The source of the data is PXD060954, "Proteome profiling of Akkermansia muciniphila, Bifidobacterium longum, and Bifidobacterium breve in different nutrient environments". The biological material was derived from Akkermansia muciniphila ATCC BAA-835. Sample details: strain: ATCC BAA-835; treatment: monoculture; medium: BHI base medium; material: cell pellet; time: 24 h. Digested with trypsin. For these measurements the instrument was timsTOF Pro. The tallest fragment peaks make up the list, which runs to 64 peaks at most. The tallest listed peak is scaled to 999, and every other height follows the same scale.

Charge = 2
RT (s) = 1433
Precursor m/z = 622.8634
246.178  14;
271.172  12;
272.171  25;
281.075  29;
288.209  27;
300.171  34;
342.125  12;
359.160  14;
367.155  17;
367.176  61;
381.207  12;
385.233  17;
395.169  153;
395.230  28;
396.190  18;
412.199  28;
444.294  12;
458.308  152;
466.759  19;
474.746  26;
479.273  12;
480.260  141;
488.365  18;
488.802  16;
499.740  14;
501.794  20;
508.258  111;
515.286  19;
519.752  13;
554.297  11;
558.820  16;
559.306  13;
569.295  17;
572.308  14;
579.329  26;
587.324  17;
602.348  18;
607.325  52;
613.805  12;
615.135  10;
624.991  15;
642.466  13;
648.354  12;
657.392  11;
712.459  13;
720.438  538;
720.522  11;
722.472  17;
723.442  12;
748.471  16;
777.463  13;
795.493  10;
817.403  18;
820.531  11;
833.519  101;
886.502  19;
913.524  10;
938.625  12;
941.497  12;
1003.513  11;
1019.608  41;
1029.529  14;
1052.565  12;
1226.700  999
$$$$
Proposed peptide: QPWIVYGILR
Confidence: probable
PTMs: none | Chemical formula: C61H93N15O13 | Error: +3.6 ppm | Matched intensity: 37% | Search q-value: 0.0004 | Protein match: Cytochrome bd ubiquinol oxidase subunit I (Amuc_1695, B2UM69) | Taxon: Akkermansia muciniphila | Precursor neutral mass: 1243.712 Da | Order not shown by the fragments: Q1-P2, V5-Y6, G7-R10
Assigned peaks:
m/z 458.31: y4
m/z 720.44: y6
m/z 833.52: y7
m/z 1019.61: y8
m/z 412.20: b3
m/z 271.17: y2-NH3
m/z 501.79: y8-NH3^2
m/z 395.17: b3-NH3
m/z 508.26: b4-NH3
m/z 607.33: b5-NH3